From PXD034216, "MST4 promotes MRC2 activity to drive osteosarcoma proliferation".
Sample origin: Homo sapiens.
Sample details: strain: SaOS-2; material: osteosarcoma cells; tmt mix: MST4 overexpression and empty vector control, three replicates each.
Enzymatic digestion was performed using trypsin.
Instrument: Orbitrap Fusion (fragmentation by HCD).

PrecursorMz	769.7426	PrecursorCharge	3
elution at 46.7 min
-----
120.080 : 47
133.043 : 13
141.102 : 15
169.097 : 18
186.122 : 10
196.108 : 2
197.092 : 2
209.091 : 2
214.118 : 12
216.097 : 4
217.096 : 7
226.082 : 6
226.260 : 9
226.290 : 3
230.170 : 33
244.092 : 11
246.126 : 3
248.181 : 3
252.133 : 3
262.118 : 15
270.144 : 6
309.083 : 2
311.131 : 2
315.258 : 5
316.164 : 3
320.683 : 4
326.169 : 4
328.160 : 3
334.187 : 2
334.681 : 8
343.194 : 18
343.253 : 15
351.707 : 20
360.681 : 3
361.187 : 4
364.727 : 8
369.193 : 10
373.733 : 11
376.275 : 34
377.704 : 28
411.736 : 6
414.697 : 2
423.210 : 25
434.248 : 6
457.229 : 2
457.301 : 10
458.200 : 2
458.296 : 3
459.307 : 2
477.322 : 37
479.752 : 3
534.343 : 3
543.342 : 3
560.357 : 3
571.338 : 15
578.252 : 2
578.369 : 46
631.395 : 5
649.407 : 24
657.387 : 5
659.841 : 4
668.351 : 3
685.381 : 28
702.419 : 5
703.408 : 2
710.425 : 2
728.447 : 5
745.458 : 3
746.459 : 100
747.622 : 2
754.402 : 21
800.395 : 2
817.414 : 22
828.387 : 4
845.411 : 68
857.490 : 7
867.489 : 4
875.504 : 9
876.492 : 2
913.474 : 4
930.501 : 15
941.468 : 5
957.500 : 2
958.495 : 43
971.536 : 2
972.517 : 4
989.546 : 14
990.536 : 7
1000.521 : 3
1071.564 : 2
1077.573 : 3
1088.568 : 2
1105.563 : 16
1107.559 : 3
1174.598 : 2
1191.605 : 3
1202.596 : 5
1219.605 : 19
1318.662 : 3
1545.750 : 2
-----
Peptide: [TMT6plex]-INNNC[Carbamidomethyl]IFNVNEPATTK[TMT6plex]
Est. probability: 99%
PTMs: a TMT 6/10/11-plex tag on the N-terminus, carbamidomethylation on C5 and a TMT 6/10/11-plex tag on K16; Chemical formula: C94[13C]8H165N25[15N]2O31S; Calculated mass: 2306.2095 Da; Precursor mass error: -1.5 ppm; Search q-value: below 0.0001; Organism: Homo sapiens; Neutral mass: 2306.206 Da; Stretches of unproven order: none
Interpreted peaks: y(1) (376.275) | y(2) (477.322) | y(3) (578.369) | y(4) (649.407) | y(5) (746.459) | y(5)²⁺ (373.733) | y(6) (875.504) | y(7) (989.546) | b(1) (343.253) | b(2) (457.301) | b(3) (571.338) | b(4) (685.381) | b(5) (845.411) | b(6) (958.495) | b(7) (1105.563) | b(8) (1219.605) | b(9) (1318.662) | y(2)-H2O (459.307) | y(3)-H2O (560.357) | y(4)-H2O (631.395) | y(5)-H2O (728.447) | y(5)-H2O²⁺ (364.727) | y(6)-H2O (857.490) | y(7)-H2O (971.536) | y(7)-NH3 (972.517) | b(4)-NH3 (668.351) | b(5)-NH3 (828.387) | b(6)-NH3 (941.468) | a(1) (315.258) | a(3) (543.342) | a(4) (657.387) | a(5) (817.414) | a(6) (930.501) | a(7) (1077.573) | a(8) (1191.605) | int(PA-CO) (141.102) | int(PA) (169.097) | int(NV-CO) (186.122) | int(NV) (214.118) | int(NE-CO) (216.097) | int(NE-H2O) (226.082) | int(NE) (244.092) | int(PAT-H2O) (252.133) | int(FN) (262.118) | int(PAT) (270.144) | int(NVN) (328.160) | int(FNV) (361.187) | imm. F (120.080) | imm. C(cam) (133.043) | intact tag (230.170)